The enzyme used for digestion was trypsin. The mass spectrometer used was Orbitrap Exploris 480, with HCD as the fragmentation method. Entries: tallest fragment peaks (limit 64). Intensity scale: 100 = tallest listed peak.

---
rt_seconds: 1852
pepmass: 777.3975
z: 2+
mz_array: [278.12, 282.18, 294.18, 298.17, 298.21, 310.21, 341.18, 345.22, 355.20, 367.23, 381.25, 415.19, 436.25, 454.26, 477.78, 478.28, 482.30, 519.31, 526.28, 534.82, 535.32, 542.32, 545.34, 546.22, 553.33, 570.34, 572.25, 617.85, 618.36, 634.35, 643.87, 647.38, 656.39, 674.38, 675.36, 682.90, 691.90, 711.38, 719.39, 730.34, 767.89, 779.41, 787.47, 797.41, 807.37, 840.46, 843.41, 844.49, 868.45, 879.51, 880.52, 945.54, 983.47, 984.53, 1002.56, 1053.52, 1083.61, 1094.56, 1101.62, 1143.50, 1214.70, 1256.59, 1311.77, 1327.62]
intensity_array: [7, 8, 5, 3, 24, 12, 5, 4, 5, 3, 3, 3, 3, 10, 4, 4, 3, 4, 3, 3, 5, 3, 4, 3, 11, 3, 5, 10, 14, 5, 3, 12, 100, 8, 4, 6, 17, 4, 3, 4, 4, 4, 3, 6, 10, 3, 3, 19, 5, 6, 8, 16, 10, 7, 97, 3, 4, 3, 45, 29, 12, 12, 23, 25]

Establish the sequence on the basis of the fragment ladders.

Taking the precursor at m/z 777.3975 with its charge of 2+, we get a neutral mass of 1552.780 Da.

y ladder (C-terminus first), start = water + proton (19.018):
y? 519.31: +500.29 = an unassigned stretch
y? 634.35: +115.04 = D
y? 797.41: +163.06 = Y
y? 868.45: +71.04 = A
y? 983.47: +115.02 = D
y? 1143.50: +160.03 = C(+57.02)
y? 1256.59: +113.09 = L/I
y? 1327.62: +71.03 = A
Final y -> MH+: 226.17 = a mass that would fit L/I + L/I

The steps fix {226.17}ALC(cam)DAYD{500.29}, where a mass stands for residues that they leave open. Mass does not tell L from I, so L stands for either.

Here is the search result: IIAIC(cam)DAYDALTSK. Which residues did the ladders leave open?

II accounts for the 226.17 gap (calc. 226.168).
ALTSK accounts for the 500.29 gap (calc. 500.296).
Peptide mass: 1552.781 Da (calculated).

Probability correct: 99%
Fragment ions: 519.31 is y5+, 634.35 is y6+ +D, 797.41 is y7+ +Y, 868.45 is y8+ +A, 983.47 is y9+ +D, 1143.50 is y10+ +C(cam), 572.25 is y10++, 1256.59 is y11+ +I, 1327.62 is y12+ +A, 298.21 is b3+ +IIA
Probable second peptide in the scan: TAAPLVGTGIESIVAR, 2+, precursor 777.95. Ions: 341.18 is b4+, 345.22 is y3+, 454.26 is b5+, 545.34 is y5+, 553.33 is b6+, 674.38 is y6+, 787.47 is y7+, 844.49 is y8+, 945.54 is y9+, 1002.56 is y10+, 1101.62 is y11+, 1311.77 is y13+